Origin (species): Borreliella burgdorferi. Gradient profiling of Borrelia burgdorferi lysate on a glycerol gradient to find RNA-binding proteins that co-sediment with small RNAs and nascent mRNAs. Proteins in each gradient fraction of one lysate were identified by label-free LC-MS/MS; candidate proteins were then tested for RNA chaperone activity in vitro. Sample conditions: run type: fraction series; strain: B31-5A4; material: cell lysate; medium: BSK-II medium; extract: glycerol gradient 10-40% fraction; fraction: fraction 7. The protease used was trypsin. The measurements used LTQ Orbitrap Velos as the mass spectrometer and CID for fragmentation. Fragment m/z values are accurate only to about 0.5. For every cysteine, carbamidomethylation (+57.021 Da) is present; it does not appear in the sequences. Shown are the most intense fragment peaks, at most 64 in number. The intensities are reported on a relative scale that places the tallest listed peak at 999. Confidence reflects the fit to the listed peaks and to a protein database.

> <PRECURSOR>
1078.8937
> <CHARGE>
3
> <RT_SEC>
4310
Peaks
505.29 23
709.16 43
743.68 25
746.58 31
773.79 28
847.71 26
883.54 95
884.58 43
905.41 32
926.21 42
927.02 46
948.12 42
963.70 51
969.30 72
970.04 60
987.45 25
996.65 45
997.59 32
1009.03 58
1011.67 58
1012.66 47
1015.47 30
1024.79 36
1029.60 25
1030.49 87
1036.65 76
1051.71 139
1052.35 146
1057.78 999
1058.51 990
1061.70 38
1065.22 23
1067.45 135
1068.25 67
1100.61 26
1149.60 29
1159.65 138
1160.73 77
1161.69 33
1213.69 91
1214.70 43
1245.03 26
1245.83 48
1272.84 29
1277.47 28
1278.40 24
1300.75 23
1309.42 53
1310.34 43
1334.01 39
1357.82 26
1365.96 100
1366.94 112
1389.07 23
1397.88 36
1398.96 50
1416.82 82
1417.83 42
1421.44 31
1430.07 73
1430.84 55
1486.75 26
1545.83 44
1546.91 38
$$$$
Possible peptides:
- SLEEPM(ox)RQIISNAGFEGSIYIHQIKTEK: probable
Theoretical neutral mass: 3233.6391 Da; Matched intensity: 23%; Bond coverage: 13 of 27; From protein: Chaperonin GroEL (groEL, P0C923); Protein's organism: Borreliella burgdorferi; Residues the ladder does not order: S1-Q8, N12-F15, G17-S18, Q23-I24, K25-E27
Ions assigned: {"1159.65": "y9", "1365.96": "b24^2", "883.54": "y7", "1213.69": "b10", "1030.49": "b27^3", "1416.82": "y12", "1160.73": "y9 13C", "1011.67": "y18^2", "996.65": "y8", "1545.83": "y13", "884.58": "y7 13C", "1214.70": "b10 13C", "1417.83": "y12 13C", "1546.91": "y13 13C", "997.59": "y8 13C", "746.58": "y6", "1272.84": "y10", "1100.61": "b9", "987.45": "b8", "1300.75": "b11", "505.29": "y4"}